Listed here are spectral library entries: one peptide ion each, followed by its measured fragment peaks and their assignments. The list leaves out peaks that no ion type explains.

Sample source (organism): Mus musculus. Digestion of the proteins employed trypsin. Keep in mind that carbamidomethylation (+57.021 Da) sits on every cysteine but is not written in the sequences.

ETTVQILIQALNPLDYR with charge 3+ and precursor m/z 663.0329
```
101.07 [157] <immonium Q>
136.08 [90] <immonium Y>
175.12 [120] <y1>
199.18 [96] <int IL-CO>
200.10 [73] <int QA>
203.10 [55] <a2>
211.14 [45] <int PL>
213.09 [62] <b2-H2O>
214.16 [61] <int QI-CO>
227.18 [106] <int IL>
228.13 [132] <int VQ>
242.15 [230] <int QI>
313.19 [104] <int IQA>
314.13 [168] <b3-H2O>
326.17 [80] <int PLD>
329.18 [87] <int TVQ>
332.18 [184] <y5 2+>
338.18 [1000] <y2>
355.23 [141] <int QIL>
413.20 [236] <b4-H2O>
426.27 [56] <int LIQA>
431.21 [47] <b4>
453.21 [128] <y3>
536.28 [50] <y9-H2O 2+>
541.26 [142] <b5-H2O>
559.27 [99] <b5>
566.29 [73] <y4>
646.32 [51] <y5-NH3>
654.35 [288] <b6-H2O>
672.36 [175] <b6>
760.36 [76] <y6-NH3>
767.43 [219] <b7-H2O>
777.39 [709] <y6>
785.44 [183] <b7>
880.51 [67] <b8-H2O>
890.47 [392] <y7>
898.52 [41] <b8>
961.51 [405] <y8>
1072.53 [109] <y9-NH3>
1089.57 [290] <y9>
1097.62 [72] <b10>
1202.65 [111] <y10>
1315.74 [42] <y11>
```
Conf.: almost certain

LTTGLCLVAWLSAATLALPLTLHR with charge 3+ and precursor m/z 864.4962
```
159.08 [59] <int TG>
159.09 [244] <immonium W>
175.12 [174] <y1>
187.14 [89] <a2>
215.14 [99] <b2>
246.13 [62] <int LC-CO>
274.12 [83] <int LC>
331.14 [71] <int GLC>
368.73 [119] <y6 2+>
373.20 [82] <b4>
628.31 [90] <b6-H2O>
736.45 [1000] <y6>
849.53 [344] <y7>
920.56 [410] <y8>
1033.65 [183] <y9>
1115.58 [85] <b10>
1134.69 [310] <y10>
1205.74 [215] <y11>
1276.75 [89] <y12>
1363.80 [262] <y13>
1476.87 [91] <y14>
```
Conf.: almost certain

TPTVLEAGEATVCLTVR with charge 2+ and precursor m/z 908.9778
```
133.04 [127] <immonium C(cam)>
171.11 [193] <a2>
175.12 [260] <y1>
181.10 [175] <b2-H2O>
183.11 [111] <int TV-H2O>
199.11 [307] <b2>
201.12 [124] <int TV>
246.13 [171] <int CL-CO>
274.12 [734] <int CL>
280.16 [165] <int PTV-H2O>
282.14 [338] <b3-H2O>
298.18 [220] <int PTV>
300.15 [284] <b3>
371.23 [149] <a4>
381.21 [380] <b4-H2O>
399.22 [346] <b4>
494.30 [143] <b5-H2O>
512.31 [215] <b5>
623.34 [155] <b6-H2O>
641.35 [130] <b6>
648.35 [145] <y5>
848.46 [196] <y7>
919.50 [392] <y8>
1048.55 [245] <y9>
1105.56 [1000] <y10>
1176.60 [975] <y11>
1305.65 [976] <y12>
1418.73 [863] <y13>
1517.80 [141] <y14>
1618.83 [160] <y15>
```
Conf.: almost certain